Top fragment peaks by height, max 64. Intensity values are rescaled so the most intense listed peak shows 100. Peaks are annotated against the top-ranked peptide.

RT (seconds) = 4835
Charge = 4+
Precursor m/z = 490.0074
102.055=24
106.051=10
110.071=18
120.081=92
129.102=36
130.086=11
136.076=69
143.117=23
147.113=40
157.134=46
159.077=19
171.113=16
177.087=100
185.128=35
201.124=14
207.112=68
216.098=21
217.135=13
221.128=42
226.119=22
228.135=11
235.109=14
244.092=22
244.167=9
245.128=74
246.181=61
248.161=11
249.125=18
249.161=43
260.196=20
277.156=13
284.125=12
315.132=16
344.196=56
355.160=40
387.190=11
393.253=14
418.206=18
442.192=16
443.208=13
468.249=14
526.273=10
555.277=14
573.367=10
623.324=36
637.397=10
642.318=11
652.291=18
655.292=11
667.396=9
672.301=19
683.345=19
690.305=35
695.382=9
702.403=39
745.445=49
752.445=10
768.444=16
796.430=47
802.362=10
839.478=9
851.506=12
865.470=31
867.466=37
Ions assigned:
147.113	y1+ +K
248.161	y2+ +T
526.273	y9++
623.324	y11++ +PP
244.092	b2+ +NE
315.132	b3+ +A
129.102	y1-H2O+
130.086	y1-NH3+
216.098	a2+
102.055	imm. E
110.071	imm. H
Matches:
#1 NEALGLNPPHGLDMHITK (prob. 0.90)
Modified residues: none; Calculated monoisotopic mass: 1955.9887 Da; Matched intensity: 15%; Backbone bonds with an ion: 6 of 17; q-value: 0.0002; Precursor neutral mass: 1956.000 Da; Order not fixed by the main ion series: N1-E2, L4-N7, H10-I16

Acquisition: Enzyme: trypsin. The experiment used HCD for fragmentation.